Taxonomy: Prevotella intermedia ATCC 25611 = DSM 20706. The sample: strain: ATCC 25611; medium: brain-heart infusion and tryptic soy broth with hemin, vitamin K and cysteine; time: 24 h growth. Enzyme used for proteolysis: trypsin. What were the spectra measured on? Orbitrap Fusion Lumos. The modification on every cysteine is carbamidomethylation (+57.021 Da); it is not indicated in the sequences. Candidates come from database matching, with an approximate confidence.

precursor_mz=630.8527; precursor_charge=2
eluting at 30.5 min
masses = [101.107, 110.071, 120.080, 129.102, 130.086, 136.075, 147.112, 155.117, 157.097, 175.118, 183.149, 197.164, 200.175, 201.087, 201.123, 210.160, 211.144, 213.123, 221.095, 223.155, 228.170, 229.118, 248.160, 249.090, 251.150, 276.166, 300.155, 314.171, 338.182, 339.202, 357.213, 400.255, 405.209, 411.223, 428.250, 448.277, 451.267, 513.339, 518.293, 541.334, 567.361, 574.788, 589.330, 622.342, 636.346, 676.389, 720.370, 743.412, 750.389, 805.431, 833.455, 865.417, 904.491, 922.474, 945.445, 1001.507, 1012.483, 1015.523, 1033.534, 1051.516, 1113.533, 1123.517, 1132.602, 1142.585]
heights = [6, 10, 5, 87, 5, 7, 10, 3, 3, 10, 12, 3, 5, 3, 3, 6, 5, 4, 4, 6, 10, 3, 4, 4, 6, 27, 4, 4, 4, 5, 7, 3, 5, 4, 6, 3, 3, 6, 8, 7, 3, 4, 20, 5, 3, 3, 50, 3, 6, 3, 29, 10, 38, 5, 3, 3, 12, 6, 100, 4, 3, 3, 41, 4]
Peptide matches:
* KVEAIMAIETR: confident, 99%
Modified residues: none | Explained intensity: 63% | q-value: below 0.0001
Fragment assignments:
101.107,a1
175.118,y1
200.175,a2
201.087,internal EA
201.123,internal VE-CO
210.160,b2-H2O
211.144,b2-NH3
228.170,b2
229.118,internal VE
276.166,y2
300.155,internal VEA
314.171,internal EAI
339.202,b3-H2O
357.213,b3
400.255,a4
405.209,y3
411.223,b4-NH3
428.250,b4
513.339,a5
518.293,y4
541.334,b5
589.330,y5
622.342,precursor-NH3++
720.370,y6
743.412,b7
833.455,y7
904.491,y8
1015.523,y9-H2O
1033.534,y9
1132.602,y10